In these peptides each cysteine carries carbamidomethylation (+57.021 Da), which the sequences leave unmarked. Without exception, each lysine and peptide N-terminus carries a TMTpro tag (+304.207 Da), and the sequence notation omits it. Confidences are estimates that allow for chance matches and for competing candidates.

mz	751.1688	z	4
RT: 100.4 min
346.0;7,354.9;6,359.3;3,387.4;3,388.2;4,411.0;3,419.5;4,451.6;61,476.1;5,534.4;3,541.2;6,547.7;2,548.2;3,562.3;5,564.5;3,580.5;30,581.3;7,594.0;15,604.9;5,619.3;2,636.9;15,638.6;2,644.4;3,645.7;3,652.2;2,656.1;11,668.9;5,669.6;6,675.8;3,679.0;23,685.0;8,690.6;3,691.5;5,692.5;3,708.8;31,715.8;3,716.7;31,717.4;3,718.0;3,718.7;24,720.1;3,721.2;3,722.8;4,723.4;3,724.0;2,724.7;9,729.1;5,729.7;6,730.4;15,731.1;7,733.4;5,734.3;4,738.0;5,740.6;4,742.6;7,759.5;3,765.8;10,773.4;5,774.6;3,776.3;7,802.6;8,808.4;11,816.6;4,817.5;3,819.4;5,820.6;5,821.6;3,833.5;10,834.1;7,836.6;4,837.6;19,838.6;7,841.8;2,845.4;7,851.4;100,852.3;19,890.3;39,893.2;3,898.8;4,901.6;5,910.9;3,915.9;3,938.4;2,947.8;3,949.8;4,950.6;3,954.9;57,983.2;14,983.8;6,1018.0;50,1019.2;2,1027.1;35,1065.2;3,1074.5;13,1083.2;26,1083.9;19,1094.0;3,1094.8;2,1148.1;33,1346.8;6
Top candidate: TKLEQQVDDLEGSLEQEK, near certain
Molecular formula: C111[13C]21H220N26[15N]6O45 | Monoisotopic mass: 3000.6437 Da | Matched intensity: 33% | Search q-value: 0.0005 | Neutral mass: 3000.646 Da
Assigned peaks:
451.6	y1
580.5	y2
708.8	y3
837.6	y4
950.6	y5
718.7	b7++
890.3	b10++
954.9	b11++
983.2	b12++
1148.1	b15++
833.5	y12++ or b9++
1074.5	b14-H2O++ or y16-NH3++
581.3	y2 13C

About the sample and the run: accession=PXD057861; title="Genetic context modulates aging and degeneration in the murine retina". Sample organism: Mus musculus. The sample: material: retina; mixed conditions: nine mouse strains at 4, 12 and 18 months, both sexes, plus pooled carrier channel. Protein digestion was performed with trypsin. The fragmentation method was CID, and the measurements were made on Orbitrap Eclipse. Fragment masses are of low resolution, good to about 0.5 m/z.